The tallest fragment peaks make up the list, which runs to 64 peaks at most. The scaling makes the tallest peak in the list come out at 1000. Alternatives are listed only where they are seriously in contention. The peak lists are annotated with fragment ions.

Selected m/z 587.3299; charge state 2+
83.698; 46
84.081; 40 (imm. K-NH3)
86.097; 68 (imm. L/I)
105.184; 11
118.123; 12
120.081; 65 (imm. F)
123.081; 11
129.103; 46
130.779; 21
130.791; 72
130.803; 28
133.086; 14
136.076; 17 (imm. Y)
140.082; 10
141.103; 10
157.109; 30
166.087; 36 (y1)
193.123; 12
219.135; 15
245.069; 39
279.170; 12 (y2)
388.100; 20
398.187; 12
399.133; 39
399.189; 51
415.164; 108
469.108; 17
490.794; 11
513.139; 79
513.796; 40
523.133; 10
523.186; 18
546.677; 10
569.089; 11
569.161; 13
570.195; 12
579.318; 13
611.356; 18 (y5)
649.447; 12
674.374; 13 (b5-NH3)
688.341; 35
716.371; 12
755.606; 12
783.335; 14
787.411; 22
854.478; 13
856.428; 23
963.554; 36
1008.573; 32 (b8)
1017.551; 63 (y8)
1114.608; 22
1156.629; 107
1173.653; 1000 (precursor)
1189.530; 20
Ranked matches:
- RYSRKGFLF [probable]
Molecular formula: C56H84N16O12 | Monoisotopic mass: 1172.6455 Da | Precursor mass error: -0.2 ppm | Share of listed intensity explained: 54% | Cleavages seen: 4 of 8 | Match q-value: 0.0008 | Residues whose order the peaks leave open: Y2-R4, K5-F7

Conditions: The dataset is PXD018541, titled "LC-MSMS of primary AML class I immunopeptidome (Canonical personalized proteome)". Source organism: Homo sapiens. Experimental condition: material: leukemic blasts; clinical group: acute myeloid leukemia; extract: MHC class I peptides. Peptides analyzed as is, no protease digest. Instrument: Q Exactive HF.